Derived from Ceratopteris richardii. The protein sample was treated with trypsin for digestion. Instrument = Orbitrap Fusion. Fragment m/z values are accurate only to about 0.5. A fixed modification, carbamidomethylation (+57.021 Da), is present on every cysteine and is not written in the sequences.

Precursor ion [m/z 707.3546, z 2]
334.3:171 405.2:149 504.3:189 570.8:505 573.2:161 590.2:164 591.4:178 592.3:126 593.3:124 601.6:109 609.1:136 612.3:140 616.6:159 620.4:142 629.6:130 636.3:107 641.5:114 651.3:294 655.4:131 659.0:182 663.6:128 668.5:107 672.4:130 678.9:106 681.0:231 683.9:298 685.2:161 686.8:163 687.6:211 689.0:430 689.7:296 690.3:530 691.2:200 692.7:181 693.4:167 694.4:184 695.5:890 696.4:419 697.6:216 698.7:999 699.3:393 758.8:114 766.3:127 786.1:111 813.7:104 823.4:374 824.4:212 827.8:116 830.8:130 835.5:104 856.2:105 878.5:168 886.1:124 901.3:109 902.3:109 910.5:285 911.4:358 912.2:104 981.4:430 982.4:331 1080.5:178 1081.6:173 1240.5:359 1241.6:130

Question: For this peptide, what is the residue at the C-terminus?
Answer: Arginine, R.

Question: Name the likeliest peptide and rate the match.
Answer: YAVVASGADYEIR
Assignment confidence: 99%

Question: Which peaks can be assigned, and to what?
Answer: {"y5": 695.5, "y6": 766.3, "y7": 823.4, "y8": 910.5, "y9": 981.4, "y10": 1080.5, "y11(2+)": 590.2, "b3": 334.3, "b5": 504.3, "b6": 591.4, "b6-18": 573.2, "a4": 405.2, "precursor-18(2+)": 698.7, "precursor-17(2+)": 699.3, "y5+i": 696.4, "y7+i": 824.4, "y9+i": 982.4}